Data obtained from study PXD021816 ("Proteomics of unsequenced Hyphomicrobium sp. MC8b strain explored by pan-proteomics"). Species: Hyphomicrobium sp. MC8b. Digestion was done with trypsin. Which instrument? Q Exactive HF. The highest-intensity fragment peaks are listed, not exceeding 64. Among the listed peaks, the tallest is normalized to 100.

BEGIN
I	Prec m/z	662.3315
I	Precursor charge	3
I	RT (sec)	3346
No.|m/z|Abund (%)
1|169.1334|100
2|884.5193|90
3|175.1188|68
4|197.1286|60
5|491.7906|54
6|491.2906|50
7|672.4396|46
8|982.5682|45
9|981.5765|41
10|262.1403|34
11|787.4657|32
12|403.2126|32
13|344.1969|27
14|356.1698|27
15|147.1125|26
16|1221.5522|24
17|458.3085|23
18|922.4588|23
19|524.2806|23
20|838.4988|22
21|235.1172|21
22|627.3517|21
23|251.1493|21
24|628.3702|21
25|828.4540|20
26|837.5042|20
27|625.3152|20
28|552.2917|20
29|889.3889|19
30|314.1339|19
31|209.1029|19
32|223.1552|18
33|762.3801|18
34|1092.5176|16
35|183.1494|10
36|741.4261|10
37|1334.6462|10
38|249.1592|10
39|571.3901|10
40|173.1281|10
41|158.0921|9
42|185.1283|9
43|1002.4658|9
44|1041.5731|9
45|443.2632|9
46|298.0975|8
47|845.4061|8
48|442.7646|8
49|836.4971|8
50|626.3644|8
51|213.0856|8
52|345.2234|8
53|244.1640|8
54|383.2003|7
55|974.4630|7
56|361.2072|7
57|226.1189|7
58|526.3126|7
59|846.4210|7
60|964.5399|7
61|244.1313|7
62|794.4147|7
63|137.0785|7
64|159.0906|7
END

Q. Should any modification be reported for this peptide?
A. Yes, it carries carbamidomethylation on C11.

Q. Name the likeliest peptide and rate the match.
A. {"VPVFAHLEGIC[Carbamidomethyl]HTYVDK": "good"}

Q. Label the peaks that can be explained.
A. a2 (169.1334), b2 (197.1286), y2 (262.1403), int. PVF (344.1969), int. FAH (356.1698), y1 (147.1125), y10 (1221.5522), y4 (524.2806), y5 (625.3152), int. PVFAH (552.2917), y6 (762.3801), y9 (1092.5176), y11 (1334.6462), b4 (443.2632), y14 2+ (845.4061), y3 (361.2072), y2-H2O (244.1313)

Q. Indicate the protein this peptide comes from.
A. Gamma-glutamyl phosphate reductase (proA, A0A1I7MTP2, Hyphomicrobium facile), residues 229 to 245.

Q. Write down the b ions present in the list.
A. b2 and b4.